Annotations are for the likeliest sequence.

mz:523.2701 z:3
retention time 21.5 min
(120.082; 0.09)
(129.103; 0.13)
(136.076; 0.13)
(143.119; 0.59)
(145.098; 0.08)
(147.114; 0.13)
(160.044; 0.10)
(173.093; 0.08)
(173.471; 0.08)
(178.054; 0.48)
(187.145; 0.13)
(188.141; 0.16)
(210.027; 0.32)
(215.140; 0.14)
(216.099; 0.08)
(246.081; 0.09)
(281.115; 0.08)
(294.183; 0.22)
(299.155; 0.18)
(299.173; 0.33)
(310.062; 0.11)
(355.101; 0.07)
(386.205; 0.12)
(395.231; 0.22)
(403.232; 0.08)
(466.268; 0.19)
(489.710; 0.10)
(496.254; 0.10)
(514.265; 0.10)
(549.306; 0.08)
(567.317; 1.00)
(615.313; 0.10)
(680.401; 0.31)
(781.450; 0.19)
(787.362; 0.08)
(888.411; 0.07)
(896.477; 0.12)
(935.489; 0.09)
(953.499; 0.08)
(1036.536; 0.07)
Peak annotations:
* 147.11 = y1
* 294.18 = y2
* 395.23 = y3
* 466.27 = y4
* 567.32 = y5
* 680.40 = y6
* 781.45 = y7
* 896.48 = y8
* 953.50 = y9
* 299.17 = b2
* 386.21 = b3
* 514.27 = b4
* 615.31 = b5
* 787.36 = b7
* 888.41 = b8
* 129.10 = y1-18
* 549.31 = y5-18
* 935.49 = y9-18
* 1036.54 = y10-18
* 496.25 = b4-18
* 143.12 = a1
* 145.10 = int(TA-28)
* 173.09 = int(TA)
* 187.15 = int(TI-28)
* 215.14 = int(TI)
* 216.10 = int(QS)
* 120.08 = imm. F
Interpretation: [Carbamidomethyl]-IQSQTGDTITATFK, 75%
Measured neutral mass: 1566.788 Da

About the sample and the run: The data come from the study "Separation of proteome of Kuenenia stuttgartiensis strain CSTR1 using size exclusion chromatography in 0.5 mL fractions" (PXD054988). Species of origin: Candidatus Kuenenia stuttgartensis. Cell extract of the anammox bacterium Kuenenia stuttgartiensis strain CSTR1 was separated by size exclusion chromatography into 0.5 mL fractions. Each fraction and the crude extract were analysed by shotgun proteomics to map protein elution profiles. Conditions of this sample: run type: fraction series; strain: CSTR1; material: cell extract; extract: size exclusion fraction F4 (0.5 mL); fraction: F4. Proteolysis was carried out with trypsin. Acquisition: HCD on Orbitrap Fusion.